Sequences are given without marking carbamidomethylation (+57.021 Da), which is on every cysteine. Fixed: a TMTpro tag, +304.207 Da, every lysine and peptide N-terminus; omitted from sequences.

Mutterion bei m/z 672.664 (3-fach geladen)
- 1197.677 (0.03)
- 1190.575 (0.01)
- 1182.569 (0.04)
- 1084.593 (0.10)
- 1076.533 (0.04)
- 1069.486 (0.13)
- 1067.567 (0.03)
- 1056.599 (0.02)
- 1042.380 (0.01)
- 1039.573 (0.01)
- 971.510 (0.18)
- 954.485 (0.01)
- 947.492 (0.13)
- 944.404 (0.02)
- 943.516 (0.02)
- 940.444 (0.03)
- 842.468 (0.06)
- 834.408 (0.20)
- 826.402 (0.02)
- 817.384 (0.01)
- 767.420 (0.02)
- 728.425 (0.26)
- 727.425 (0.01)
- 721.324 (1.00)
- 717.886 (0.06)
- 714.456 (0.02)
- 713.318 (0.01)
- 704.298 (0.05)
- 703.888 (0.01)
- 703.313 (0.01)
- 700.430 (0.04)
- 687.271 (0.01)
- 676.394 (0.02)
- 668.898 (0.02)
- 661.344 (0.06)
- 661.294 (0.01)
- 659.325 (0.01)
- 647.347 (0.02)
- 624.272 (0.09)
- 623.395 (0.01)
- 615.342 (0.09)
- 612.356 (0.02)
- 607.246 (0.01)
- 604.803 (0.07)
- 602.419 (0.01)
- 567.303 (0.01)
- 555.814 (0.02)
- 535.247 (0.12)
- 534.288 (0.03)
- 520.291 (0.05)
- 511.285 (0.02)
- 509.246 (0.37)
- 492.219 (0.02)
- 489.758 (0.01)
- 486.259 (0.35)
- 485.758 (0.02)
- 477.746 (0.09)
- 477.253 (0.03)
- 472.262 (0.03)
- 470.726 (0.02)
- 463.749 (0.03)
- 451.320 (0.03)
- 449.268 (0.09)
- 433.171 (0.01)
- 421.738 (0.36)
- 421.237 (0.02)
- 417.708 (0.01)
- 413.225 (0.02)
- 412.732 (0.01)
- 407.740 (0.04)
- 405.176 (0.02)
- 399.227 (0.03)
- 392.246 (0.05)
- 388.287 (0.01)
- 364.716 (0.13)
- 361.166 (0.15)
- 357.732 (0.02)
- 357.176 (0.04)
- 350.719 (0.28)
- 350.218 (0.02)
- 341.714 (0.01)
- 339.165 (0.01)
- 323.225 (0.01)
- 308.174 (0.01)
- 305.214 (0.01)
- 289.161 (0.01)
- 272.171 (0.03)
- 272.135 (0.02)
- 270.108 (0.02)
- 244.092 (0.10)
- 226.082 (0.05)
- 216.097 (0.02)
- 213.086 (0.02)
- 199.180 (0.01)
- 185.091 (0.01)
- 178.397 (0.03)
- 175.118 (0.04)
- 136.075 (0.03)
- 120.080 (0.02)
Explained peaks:
- 175.12: y1+ +R
- 289.16: y2+ +N
- 509.25: y4+ +GY
- 624.27: y5+ +D
- 721.32: y6+ +P
- 361.17: y6++
- 834.41: y7+ +I
- 417.71: y7++
- 947.49: y8+ +L
- 1076.53: y9+ +E
- 1190.58: y10+ +N
- 392.25: b1+ +S
- 449.27: b2+ +G
- 713.32: b4+ +PS(ph)
- 826.40: b5+ +L
- 940.44: b6+ +N
- 1069.49: b7+ +E
- 1182.57: b8+ +L
- 272.14: y2-NH3+
- 492.22: y4-NH3+
- 607.25: y5-NH3+
- 703.31: y6-H2O+
- 704.30: y6-NH3+
- 817.38: y7-NH3+
- 615.34: b4-H3PO4+
- 728.43: b5-H3PO4+
- 842.47: b6-H3PO4+
- 971.51: b7-H3PO4+
- 1084.59: b8-H3PO4+
- 1197.68: b9-H3PO4+
- 185.09: int(PD-CO)
- 213.09: int(PD)
- 216.10: int(NE-CO)
- 226.08: int(NE-H2O)
- 244.09: int(NE)
- 270.11: int(PDG)
- 339.17: int(LNE-H2O)
- 357.18: int(LNE)
- 433.17: int(PDGY)
- 136.08: Y immonium
- 305.21: tag ion
Sequences that fit:
  SGPS(ph)LNELIPDGYNR (prob. 0.99)
Calculated mass: 2014.9686 Da; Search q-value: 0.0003; Protein: Protein ELYS (AHCTF1, Q8WYP5); Position in protein: 506-520; Order not shown by the fragments: P3-S4, G12-Y13

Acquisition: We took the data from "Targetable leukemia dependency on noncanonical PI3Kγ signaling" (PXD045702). The sample was taken from Homo sapiens. Experimental condition: extract: phosphopeptide enrichment (Fe-NTA). Proteins were cut into peptides with trypsin. The instrument was Orbitrap Fusion Lumos, and the fragmentation method was HCD.